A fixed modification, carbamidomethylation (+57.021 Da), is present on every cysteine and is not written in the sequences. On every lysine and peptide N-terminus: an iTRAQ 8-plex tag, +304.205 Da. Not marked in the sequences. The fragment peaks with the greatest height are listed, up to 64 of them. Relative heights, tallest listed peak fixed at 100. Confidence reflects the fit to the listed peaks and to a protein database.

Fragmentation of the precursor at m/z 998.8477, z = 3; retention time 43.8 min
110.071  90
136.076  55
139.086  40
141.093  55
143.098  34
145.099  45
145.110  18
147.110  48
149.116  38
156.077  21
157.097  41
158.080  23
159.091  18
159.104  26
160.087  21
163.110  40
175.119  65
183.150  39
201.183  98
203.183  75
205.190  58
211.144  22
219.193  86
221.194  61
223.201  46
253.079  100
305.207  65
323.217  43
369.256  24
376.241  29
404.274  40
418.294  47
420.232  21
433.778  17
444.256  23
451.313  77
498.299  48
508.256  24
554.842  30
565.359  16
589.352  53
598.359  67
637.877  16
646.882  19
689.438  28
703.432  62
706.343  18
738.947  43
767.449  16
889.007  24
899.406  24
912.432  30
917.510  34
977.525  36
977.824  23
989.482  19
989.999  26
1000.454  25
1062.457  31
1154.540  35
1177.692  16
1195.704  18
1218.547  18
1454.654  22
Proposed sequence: KEELSPLAGQDGVYEFDVM(ox)SR
Reliability: high
PTMs: oxidation on M19
Formula: C117[13C]14H208N32[15N]2O43S
Monoisotopic mass: 2993.5266 Da
Neutral mass: 2993.521 Da
Cleavage: one end was not made by the enzyme
Annotated peaks:
| m/z | ion |
|---|---|
| 175.12 | y1+ |
| 508.26 | y4+ |
| 899.41 | y7+ |
| 1062.46 | y8+ |
| 1218.55 | y10+ |
| 369.26 | b1++ |
| 433.78 | b2++ |
| 498.30 | b3++ |
| 554.84 | b4++ |
| 1195.70 | b5+ |
| 598.36 | b5++ |
| 646.88 | b6++ |
| 703.43 | b7++ |
| 738.95 | b8++ |
| 767.45 | b9++ |
| 889.01 | b11++ |
| 917.51 | b12++ |
| 444.26 | y4-CH4SO+ |
| 1154.54 | y10-CH4SO+ |
| 1454.65 | y13-CH4SO+ |
| 1177.69 | b5-H2O+ |
| 589.35 | b5-H2O++ |
| 637.88 | b6-H2O++ |
| 136.08 | immonium Y |

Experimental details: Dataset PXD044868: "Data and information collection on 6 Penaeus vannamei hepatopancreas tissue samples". The material is from Penaeus vannamei. The peptides result from digestion with trypsin. Analysis was carried out on Q Exactive HF.